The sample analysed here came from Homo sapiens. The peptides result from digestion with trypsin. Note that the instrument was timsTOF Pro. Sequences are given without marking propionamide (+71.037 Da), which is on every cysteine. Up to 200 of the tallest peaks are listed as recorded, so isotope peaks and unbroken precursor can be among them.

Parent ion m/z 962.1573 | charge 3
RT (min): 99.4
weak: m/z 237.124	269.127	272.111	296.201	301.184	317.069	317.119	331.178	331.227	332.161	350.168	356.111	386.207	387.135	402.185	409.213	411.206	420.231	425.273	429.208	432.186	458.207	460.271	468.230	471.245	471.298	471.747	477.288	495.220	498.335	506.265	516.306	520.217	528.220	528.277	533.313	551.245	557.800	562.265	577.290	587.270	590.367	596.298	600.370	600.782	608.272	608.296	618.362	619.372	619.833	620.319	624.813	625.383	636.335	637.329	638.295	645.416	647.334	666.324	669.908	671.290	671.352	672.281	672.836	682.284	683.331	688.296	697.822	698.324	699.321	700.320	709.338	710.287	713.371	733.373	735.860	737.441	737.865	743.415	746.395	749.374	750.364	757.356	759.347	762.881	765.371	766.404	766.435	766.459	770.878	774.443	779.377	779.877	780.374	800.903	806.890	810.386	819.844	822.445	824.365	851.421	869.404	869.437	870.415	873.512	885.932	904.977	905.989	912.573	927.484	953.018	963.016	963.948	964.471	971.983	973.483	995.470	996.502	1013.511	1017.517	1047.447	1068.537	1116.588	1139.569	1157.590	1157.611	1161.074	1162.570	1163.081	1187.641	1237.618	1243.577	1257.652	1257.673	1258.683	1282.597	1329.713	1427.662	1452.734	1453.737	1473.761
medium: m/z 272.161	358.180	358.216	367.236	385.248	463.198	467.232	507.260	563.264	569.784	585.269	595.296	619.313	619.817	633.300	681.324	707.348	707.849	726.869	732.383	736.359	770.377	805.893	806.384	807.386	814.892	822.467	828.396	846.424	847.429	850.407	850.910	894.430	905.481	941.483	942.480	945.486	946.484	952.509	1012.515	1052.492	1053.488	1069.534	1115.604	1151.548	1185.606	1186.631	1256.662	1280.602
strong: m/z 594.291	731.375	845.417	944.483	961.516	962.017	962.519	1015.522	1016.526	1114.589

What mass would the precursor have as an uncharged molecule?
Evaluating 3 × (m/z − 1.00728) gives 2883.450 Da.

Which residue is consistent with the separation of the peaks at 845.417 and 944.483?
The two peaks differ by 99.066; this matches valine (V), residue mass 99.068.

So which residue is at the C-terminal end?
K (lysine).

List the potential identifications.
#1 SPFYVSFLAGCVAGSAAAVAVNPCDVVK	near certain, 99%

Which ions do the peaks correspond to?
  460.271 y4
  731.375 y6
  845.417 y7
  944.483 y8
  1015.522 y9
  1114.589 y10
  557.800 y10++
  1256.662 y12
  332.161 b3
  495.220 b4
  594.291 b5
  681.324 b6
  828.396 b7
  941.483 b8
  1012.515 b9
  1069.534 b10
  1243.577 b11
  713.371 y6-H2O
  619.833 y12-H2O++
  1453.737 y15-H2O
  810.386 b7-H2O
  350.168 int YVS
  387.135 int PCD
  507.260 int PFYV
  585.269 int PCDVV
  595.296 b5 isotope
  596.298 b5 2nd isotope
  732.383 y6 isotope
  846.424 y7 isotope
  847.429 y7 2nd isotope
  942.480 b8 isotope
  945.486 y8 isotope
  946.484 y8 2nd isotope
  1013.511 b9 isotope
  1016.526 y9 isotope
  1257.673 y12 isotope
  1258.683 y12 2nd isotope

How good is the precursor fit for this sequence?
Calculated m/z 962.1506 implies an error of +7.0 ppm.

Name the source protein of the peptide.
Mitochondrial glutamate carrier 1 (SLC25A22, Q9H936), residues 223 to 250.